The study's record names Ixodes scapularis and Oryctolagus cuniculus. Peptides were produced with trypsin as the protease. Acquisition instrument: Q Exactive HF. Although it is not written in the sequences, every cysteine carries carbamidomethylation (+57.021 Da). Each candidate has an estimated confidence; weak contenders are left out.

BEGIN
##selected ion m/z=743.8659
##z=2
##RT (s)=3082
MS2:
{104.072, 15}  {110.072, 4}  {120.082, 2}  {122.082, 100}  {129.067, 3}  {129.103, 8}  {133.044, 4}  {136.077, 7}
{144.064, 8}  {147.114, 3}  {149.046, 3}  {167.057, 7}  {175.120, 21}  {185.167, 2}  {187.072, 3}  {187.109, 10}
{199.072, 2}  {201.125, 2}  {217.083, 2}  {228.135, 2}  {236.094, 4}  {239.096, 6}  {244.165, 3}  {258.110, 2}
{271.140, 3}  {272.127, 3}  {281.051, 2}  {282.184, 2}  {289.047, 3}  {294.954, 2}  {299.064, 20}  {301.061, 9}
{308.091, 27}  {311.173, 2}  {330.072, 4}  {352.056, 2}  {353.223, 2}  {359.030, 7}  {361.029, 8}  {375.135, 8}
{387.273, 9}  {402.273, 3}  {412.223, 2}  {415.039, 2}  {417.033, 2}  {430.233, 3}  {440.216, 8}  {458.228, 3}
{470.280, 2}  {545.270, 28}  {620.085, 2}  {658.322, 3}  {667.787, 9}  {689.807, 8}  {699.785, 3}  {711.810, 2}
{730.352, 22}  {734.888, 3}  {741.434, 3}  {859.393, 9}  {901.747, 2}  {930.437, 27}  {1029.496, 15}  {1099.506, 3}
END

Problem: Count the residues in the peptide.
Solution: 15 amino acid residues.

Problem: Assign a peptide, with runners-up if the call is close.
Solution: AGESLVAEGQPGSER, probability 99%

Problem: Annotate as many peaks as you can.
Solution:
545.270  y5
930.437  y9
730.352  y7
175.120  y1
1029.496  y10
859.393  y8
440.216  b5-H2O
129.067  b2
458.228  b5
430.233  a5
258.110  b3

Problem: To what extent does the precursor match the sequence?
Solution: Error +7.6 ppm vs. calculated m/z 743.8603.

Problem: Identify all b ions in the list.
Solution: b2, b3 and b5.

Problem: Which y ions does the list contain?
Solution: y1, y5, y7, y8, y9 and y10.